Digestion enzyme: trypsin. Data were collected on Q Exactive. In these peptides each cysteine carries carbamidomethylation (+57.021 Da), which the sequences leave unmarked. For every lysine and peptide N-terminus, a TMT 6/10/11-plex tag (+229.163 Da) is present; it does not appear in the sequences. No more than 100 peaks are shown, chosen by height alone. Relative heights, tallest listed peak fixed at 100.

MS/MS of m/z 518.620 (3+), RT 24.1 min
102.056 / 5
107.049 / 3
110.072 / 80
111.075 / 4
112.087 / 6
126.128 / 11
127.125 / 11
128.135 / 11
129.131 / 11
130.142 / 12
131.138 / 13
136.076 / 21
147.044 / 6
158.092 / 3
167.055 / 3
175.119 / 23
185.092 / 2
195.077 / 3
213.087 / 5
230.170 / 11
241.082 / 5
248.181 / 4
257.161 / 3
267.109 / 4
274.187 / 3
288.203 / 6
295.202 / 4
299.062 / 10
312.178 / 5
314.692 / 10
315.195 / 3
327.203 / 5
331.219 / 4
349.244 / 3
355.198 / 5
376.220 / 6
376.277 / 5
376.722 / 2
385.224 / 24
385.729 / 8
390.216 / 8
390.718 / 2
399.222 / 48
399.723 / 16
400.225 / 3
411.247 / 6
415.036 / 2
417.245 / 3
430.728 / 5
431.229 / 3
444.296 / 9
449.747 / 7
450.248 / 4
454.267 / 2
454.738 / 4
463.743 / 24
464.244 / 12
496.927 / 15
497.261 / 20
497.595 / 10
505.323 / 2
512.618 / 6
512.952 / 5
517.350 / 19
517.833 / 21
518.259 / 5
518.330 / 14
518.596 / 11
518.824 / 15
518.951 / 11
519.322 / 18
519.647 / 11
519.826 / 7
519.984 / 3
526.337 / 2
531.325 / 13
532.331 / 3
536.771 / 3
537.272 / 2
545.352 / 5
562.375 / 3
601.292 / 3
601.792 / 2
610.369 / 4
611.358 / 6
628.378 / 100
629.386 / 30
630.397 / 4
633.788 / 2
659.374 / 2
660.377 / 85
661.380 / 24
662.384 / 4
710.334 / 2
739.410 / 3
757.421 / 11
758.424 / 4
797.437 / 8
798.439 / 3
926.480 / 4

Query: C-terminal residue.
Arginine, written R.

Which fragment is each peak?
175.119 [y1 +R]; 274.187 [y2 +V]; 531.325 [y5 +SGI]; 628.378 [y6 +P]; 314.692 [y6(2+)]; 757.421 [y7 +E]; 331.219 [b1 +T]; 545.352 [b3 +LT]; 660.377 [b4 +D]; 797.437 [b5 +H]; 399.222 [b5(2+)]; 926.480 [b6 +E]; 463.743 [b6(2+)]; 158.092 [y1-17]; 257.161 [y2-17]; 610.369 [y6-18]; 739.410 [y7-18]; 390.216 [b5-18(2+)]; 454.738 [b6-18(2+)]; 512.618 [precursor-18(3+)]; 185.092 [internal PS]; 267.109 [internal HE]; 355.198 [internal PSGI]; 454.267 [internal PSGIV]; 102.056 [Imm-E]; 110.072 [Imm-H]; 112.087 [Imm-R-17]; 230.170 [tag ion]; 126.128 [reporter]; 127.125 [reporter]; 128.135 [reporter]; 129.131 [reporter]; 130.142 [reporter]; 131.138 [reporter]; 111.075 [Imm-H M+1]; 315.195 [y6(2+) M+1]; 390.718 [b5-18(2+) M+1]; 399.723 [b5(2+) M+1]; 400.225 [b5(2+) M+2]; 464.244 [b6(2+) M+1]; 512.952 [precursor-18(3+) M+1]; 532.331 [y5 M+1]; 629.386 [y6 M+1]; 661.380 [b4 M+1]; 662.384 [b4 M+2]; 758.424 [y7 M+1]; 798.439 [b5 M+1]

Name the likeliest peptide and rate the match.
TLTDHEPSGIVR (99%)

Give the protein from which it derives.
Phospholipid phosphatase-related protein type 4 (Plppr4, Q7TME0), residues 613 to 624.

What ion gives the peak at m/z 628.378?
The identity of the m/z 628.378 peak is y6: the last 6 residues (PSGIVR), charge 1+.

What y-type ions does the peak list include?
y1, y2, y5, y6 and y7.

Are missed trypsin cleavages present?
The peptide contains none.